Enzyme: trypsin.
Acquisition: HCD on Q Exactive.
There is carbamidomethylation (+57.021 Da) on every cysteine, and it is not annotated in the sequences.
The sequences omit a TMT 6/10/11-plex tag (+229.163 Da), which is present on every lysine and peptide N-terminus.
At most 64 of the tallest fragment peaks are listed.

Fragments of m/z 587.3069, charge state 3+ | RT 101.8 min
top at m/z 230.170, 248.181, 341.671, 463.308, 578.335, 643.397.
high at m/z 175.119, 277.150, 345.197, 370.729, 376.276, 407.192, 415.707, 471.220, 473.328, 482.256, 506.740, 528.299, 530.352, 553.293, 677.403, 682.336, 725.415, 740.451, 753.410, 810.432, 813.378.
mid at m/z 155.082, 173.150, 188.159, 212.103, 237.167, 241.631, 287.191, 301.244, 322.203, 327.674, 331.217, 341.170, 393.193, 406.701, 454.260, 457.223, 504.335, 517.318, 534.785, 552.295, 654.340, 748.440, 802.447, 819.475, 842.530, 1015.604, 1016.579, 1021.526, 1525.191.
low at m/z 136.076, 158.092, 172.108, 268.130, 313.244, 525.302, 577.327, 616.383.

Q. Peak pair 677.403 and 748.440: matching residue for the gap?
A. The spacing of 71.037 matches alanine (A), whose residue mass is 71.037.

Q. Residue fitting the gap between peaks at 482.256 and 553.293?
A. Gap 71.037: alanine (A), residue mass 71.037.

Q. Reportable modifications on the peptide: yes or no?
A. Negative.

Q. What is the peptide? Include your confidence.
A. DHAEMQAAVDSK
Estimated confidence: confident, 99%

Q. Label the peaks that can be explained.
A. {"230.170": "whole tag", "241.631": "b2++", "277.150": "b3++", "341.671": "b4++", "345.197": "b1", "376.276": "y1", "407.192": "b5++", "454.260": "a2", "463.308": "y2", "471.220": "b6++", "482.256": "b2", "506.740": "b7++", "525.302": "a3", "553.293": "b3", "578.335": "y3", "654.340": "a4", "677.403": "y4", "682.336": "b4", "748.440": "y5", "802.447": "y6-NH3", "813.378": "b5", "819.475": "y6"}

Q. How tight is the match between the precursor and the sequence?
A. Theory gives m/z 587.3065; the error is then +0.7 ppm.

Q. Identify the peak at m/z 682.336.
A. The ion at m/z 682.336 is b4, corresponding to the first 4 residues (DHAE), charge 1+.

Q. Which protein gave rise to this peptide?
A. Disabled homolog 2-interacting protein (DAB2IP, Q5VWQ8), residues 1116 to 1127.